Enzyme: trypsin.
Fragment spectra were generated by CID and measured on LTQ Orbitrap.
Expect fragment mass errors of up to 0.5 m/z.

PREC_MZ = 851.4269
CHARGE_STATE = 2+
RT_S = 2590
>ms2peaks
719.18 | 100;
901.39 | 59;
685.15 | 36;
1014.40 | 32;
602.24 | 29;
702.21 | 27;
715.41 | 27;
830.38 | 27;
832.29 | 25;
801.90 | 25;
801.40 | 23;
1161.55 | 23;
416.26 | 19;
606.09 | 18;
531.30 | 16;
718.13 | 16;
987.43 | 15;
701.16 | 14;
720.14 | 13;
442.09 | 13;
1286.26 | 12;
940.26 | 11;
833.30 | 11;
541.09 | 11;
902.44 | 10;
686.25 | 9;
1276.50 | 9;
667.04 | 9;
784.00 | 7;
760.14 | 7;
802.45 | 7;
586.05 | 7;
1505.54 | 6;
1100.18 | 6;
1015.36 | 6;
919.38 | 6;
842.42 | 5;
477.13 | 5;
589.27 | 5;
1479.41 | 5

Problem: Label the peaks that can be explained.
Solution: y3+ +IQR = 416.26; y4+ +D = 531.30; y5+ +A = 602.24; y6+ +I = 715.41; y7+ +D = 830.38; y8+ +A = 901.39; y9+ +I = 1014.40; y10+ +F = 1161.55; y11+ +D = 1276.50; y13+ +ND = 1505.54; y14++ +P = 801.90; b5+ = 541.09; b7+ +FI = 801.40; b9+ +AD = 987.43; precursor-H2O++ = 842.42; y8+ 13C = 902.44; y9+ 13C = 1015.36

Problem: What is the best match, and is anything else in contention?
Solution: VPNDDFIADIADIQR
Assignment confidence: 99%
Close rivals: nothing close